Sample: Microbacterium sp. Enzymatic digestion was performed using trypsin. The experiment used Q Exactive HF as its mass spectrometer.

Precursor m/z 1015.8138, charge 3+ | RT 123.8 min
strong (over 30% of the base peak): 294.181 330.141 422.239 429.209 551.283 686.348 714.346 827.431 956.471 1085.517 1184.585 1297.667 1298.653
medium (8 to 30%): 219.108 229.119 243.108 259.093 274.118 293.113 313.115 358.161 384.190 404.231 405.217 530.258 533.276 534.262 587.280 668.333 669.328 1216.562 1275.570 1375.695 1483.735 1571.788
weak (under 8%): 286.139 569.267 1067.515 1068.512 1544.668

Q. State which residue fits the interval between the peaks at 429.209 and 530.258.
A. The residue matching the gap of 101.049 is threonine (T), residue mass 101.048.

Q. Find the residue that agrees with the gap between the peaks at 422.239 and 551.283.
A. The observed gap, 129.044, agrees with the residue mass of glutamate (E), 129.043.

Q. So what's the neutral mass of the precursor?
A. 3044.420 Da, obtained as 3 × (m/z − 1.00728).

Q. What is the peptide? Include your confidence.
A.
  SNQVTGVNGDGGFGANSWLVEELYEQFK - 0.99

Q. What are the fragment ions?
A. 229.119: int(VE), 243.108: int(NQ), 259.093: int(EE), 274.118: int(SW), 293.113: int(YE), 294.181: y2, 313.115: b3-17, 330.141: b3, 358.161: int(VEE), 404.231: y3-18, 405.217: y3-17, 422.239: y3, 429.209: b4, 530.258: b5, 533.276: y4-18, 534.262: y4-17, 551.283: y4, 569.267: b6-18, 587.280: b6, 668.333: b7-18, 669.328: b7-17, 686.348: b7, 714.346: y5, 827.431: y6, 956.471: y7, 1067.515: y8-18, 1068.512: y8-18+i, 1085.517: y8, 1184.585: y9, 1297.667: y10, 1483.735: y11, 1544.668: b17-18

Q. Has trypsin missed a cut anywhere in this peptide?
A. Count: 0.

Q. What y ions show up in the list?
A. y2, y3, y4, y5, y6, y7, y8, y9, y10 and y11.